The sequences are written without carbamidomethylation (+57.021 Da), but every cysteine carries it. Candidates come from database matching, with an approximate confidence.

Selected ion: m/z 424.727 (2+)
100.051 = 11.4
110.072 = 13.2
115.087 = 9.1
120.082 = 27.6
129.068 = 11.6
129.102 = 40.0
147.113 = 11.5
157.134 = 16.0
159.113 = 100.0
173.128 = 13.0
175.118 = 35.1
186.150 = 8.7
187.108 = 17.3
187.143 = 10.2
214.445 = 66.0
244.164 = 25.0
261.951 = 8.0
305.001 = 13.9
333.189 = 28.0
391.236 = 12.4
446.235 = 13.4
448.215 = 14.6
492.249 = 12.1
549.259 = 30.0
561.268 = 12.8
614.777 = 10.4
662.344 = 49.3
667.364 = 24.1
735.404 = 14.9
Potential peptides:
1. SVLTDTGR	confident
Intensity explained: 42% | Backbone bonds with an ion: 5 of 7 | Source protein: Probable aminotransferase Rv3329 (Rv3329, O53379) | Protein's organism: Mycobacterium tuberculosis | Neutral mass: 847.439 Da | Order not shown by the fragments: S1-V2, T6-G7
Matched peaks: 159.11 = a2, 662.34 = y6, 175.12 = y1, 549.26 = y5, 333.19 = y3, 187.11 = b2, 448.22 = y4

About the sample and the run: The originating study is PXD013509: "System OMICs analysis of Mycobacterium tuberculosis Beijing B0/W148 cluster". The analysed material came from Mycobacterium tuberculosis. Sample details: material: cells; medium: Middlebrook 7H9 with OADC; extract: whole-cell lysate, in-gel trypsin digest. The proteins were cleaved with trypsin. Instrument | Q Exactive.